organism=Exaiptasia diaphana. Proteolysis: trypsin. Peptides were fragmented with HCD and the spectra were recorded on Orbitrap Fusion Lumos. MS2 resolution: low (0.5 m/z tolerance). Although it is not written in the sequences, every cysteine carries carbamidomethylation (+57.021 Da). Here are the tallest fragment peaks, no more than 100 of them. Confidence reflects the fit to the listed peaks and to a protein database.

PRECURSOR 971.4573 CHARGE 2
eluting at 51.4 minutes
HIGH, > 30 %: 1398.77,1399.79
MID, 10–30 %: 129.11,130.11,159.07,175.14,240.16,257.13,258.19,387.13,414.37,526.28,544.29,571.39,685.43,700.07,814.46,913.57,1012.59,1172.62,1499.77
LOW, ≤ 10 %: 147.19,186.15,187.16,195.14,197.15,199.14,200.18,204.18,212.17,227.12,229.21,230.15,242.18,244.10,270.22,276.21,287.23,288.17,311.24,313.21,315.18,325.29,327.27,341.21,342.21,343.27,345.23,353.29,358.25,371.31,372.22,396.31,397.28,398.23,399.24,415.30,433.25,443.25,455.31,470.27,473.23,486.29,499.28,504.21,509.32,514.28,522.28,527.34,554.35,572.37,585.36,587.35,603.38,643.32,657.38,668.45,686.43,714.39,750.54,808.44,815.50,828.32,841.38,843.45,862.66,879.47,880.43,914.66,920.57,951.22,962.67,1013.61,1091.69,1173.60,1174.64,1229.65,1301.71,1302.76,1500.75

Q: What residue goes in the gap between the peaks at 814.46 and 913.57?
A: Observed 99.11, residue mass 99.07, matched to valine (V).

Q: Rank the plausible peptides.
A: AGQWTPECVVENPEAVR
Estimated probability: 0.99

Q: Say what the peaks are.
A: b2 = 129.11, imm W = 159.07, y1 = 175.14, a3 = 229.21, b3-NH3 = 240.16, b3 = 257.13, y3-H2O = 327.27, y3 = 345.23, b4 = 443.25, b5-H2O = 526.28, b5 = 544.29, y5-NH3 = 554.35, y5 = 571.39, y5 13C = 572.37, y6-NH3 = 668.45, y6 = 685.43, y6 13C = 686.43, y12(2+) = 700.07, y13(2+) = 750.54, y7 = 814.46, y7 13C = 815.50, y14(2+) = 843.45, y8 = 913.57, y8 13C = 914.66, y9 = 1012.59, y9 13C = 1013.61, y10 = 1172.62, y10 13C = 1173.60, a11 = 1229.65, y11 = 1301.71, y11 13C = 1302.76, y12 = 1398.77, y12 13C = 1399.79, y13 = 1499.77, y13 13C = 1500.75

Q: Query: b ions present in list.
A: b2, b3, b4 and b5.

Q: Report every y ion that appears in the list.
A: y1, y3, y5, y6, y7, y8, y9, y10, y11, y12, y13 and y14.